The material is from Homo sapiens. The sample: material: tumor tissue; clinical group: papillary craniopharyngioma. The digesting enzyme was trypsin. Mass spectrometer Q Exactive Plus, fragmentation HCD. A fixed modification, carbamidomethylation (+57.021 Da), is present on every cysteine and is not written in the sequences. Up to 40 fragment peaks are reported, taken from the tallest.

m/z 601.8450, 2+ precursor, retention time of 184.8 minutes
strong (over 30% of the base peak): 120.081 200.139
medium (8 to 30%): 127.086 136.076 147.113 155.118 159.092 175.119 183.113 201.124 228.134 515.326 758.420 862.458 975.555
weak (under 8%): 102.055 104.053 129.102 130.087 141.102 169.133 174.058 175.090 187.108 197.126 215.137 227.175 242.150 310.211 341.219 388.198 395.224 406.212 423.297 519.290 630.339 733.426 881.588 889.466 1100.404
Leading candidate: NILETLLQMK (confidence 99%)
Modified residues: none
Chemical formula: C53H95N13O16S
Calculated mass: 1201.6740 Da
Bond coverage: 6 of 9
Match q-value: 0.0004
From protein: Small ribosomal subunit protein mS35 (MRPS35, P82673)
Protein positions: 261-270
Organism: Homo sapiens
Observed mass: 1201.675 Da
Matched peaks:
ion	m/z
y1	147.113
y3	406.212
y4	519.290
y6	733.426
y8	975.555
b2	228.134
b3	341.219
y1-H2O	129.102
y1-NH3	130.087
y3-H2O	388.198
a2	200.139
int TL	215.137
int IL	227.175
int LQ	242.150
immonium E	102.055
immonium M	104.053